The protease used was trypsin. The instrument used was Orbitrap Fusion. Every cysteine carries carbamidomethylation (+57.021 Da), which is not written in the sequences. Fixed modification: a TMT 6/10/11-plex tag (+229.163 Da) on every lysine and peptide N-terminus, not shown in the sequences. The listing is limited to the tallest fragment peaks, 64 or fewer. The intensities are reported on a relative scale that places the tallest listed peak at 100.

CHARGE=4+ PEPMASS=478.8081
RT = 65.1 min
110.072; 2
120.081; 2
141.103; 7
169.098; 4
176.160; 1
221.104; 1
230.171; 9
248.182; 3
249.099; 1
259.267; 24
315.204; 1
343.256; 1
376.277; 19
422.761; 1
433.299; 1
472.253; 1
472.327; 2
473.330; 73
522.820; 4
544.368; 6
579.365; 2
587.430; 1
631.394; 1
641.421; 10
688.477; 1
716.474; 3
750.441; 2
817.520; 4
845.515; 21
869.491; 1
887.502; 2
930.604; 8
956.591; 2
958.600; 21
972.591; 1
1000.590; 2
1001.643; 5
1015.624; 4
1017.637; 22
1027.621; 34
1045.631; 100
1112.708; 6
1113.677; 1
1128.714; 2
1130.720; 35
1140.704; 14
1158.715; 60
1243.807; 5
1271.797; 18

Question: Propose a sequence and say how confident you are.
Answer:
1) KEELSLLPAPK 0.99

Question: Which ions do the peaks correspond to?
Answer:
- 141.103: PA-CO internal
- 169.098: PA internal
- 230.171: whole tag
- 376.277: y1
- 473.330: y2
- 544.368: y3
- 587.430: b1
- 641.421: y4
- 688.477: a2
- 716.474: b2
- 817.520: a3
- 845.515: b3
- 930.604: a4
- 958.600: b4
- 1017.637: a5
- 1027.621: b5-H2O
- 1045.631: b5
- 1130.720: a6
- 1140.704: b6-H2O
- 1158.715: b6
- 1243.807: a7
- 1271.797: b7

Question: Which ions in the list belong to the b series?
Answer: b1, b2, b3, b4, b5, b6 and b7.

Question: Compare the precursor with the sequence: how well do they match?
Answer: Using the theoretical m/z of 478.8076, one obtains an error of +1.0 ppm.

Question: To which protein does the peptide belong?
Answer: Uncharacterized MFS-type transporter YhcA (yhcA, P54585), residues 517 to 527.

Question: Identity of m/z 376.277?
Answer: m/z 376.277, ion y1, the last residue (K), charge 1+.